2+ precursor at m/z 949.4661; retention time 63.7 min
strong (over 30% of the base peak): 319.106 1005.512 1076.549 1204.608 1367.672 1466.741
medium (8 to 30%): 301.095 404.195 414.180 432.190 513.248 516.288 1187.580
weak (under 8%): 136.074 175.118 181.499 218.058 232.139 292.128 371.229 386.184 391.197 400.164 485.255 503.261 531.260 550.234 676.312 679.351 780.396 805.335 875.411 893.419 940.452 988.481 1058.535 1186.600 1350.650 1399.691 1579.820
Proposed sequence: C[+57.0215]GTIVYQAPQTYGNLGR - near certain
Formula: C82H128N24O26S; Precursor mass error: +1.3 ppm; Intensity explained: 94%; Residues whose order the peaks leave open: C1-G2, P9-Q10, G13-L15
Peak assignments: 175.118 y1, 232.139 y2, 516.288 y5, 679.351 y6, 780.396 y7, 1005.512 y9, 503.261 y9++, 1076.549 y10, 1204.608 y11, 1367.672 y12, 1466.741 y13, 1579.820 y14, 218.058 b2, 319.106 b3, 432.190 b4, 531.260 b5, 893.419 b8, 988.481 y9-NH3, 1058.535 y10-H2O, 1186.600 y11-H2O, 1187.580 y11-NH3, 1350.650 y12-NH3, 301.095 b3-H2O, 414.180 b4-H2O, 513.248 b5-H2O, 676.312 b6-H2O, 875.411 b8-H2O, 404.195 a4, 940.452 precursor-H2O++, 292.128 YQ internal, 371.229 GTIV internal, 391.197 VYQ internal, 136.074 imm. Y

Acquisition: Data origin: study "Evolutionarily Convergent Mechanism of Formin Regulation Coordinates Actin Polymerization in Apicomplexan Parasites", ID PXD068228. The sample was prepared from Toxoplasma gondii ME49. Sample conditions: strain: ME49; extract: in-gel tryptic digest. The enzyme used for digestion was trypsin. For these measurements the instrument was Orbitrap Eclipse.